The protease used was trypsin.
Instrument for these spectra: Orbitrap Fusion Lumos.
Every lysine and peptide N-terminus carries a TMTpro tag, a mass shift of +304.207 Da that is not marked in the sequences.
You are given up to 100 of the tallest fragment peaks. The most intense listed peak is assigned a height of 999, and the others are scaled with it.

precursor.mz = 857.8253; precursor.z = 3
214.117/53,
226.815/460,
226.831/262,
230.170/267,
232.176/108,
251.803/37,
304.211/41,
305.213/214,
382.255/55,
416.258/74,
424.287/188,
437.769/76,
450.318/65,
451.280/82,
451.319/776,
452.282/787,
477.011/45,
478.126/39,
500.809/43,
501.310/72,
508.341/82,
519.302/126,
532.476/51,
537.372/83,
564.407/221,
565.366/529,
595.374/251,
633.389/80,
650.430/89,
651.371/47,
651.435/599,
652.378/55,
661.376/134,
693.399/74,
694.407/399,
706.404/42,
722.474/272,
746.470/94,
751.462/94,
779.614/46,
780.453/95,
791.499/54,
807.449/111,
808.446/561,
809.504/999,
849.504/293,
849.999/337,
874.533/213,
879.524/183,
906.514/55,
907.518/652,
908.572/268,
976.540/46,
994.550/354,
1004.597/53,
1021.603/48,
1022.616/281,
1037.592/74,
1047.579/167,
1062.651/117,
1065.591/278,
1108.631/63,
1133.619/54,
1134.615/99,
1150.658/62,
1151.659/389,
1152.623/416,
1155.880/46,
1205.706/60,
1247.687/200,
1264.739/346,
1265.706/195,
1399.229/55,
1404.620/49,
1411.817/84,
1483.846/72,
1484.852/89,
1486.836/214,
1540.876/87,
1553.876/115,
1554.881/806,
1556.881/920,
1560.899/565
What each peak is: 451.319 -> y1; 595.374 -> y3; 305.213 -> cleaved tag; 874.533 -> b5; 1062.651 -> y8; 746.470 -> b4; 751.462 -> y5; 508.341 -> y2; 633.389 -> b3; 1037.592 -> b6; 1108.631 -> b7
Putative IDs:
1. TINLQYANVTSPITGVSGK (90%)
Calculated mass: 2570.4565 Da | Share of listed intensity explained: 12% | Backbone bonds with an ion: 10 of 18 | Observed mass: 2570.454 Da | Specificity: one end was not made by the enzyme | Residues whose order the peaks leave open: T1-N3, N8-S11, P12-T14, G15-V16